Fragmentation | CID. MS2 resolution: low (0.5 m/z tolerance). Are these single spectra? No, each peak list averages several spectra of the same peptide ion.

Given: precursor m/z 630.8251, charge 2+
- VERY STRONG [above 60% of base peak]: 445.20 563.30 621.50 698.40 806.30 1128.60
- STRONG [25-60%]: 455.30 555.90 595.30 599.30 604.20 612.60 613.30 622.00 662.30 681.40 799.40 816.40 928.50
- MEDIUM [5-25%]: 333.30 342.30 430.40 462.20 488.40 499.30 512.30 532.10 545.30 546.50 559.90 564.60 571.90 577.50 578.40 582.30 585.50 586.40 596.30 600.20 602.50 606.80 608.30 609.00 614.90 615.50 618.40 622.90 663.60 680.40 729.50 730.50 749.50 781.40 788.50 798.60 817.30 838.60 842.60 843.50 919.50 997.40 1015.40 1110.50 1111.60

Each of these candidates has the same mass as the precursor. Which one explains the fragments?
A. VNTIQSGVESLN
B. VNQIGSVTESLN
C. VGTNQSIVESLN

The answer is B. Matched b and y ions per candidate: 8 for A, 16 for B and 6 for C.

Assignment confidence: very high
Fragment matches: y3 (333.30); y4 (462.20); y5 (563.30); y6 (662.30); y7 (749.50); y8 (806.30); y9 (919.50); b3 (342.30); b4 (455.30); b5 (512.30); b6 (599.30); b7 (698.40); b8 (799.40); b9 (928.50); b11 (1128.60); y4-NH3 (445.20); y5-H2O (545.30); b6-NH3 (582.30); b7-H2O (680.40); b7-NH3 (681.40); b8-H2O (781.40); b11-H2O (1110.50); precursor-H2O^2 (621.50); b6 iso1 (600.20)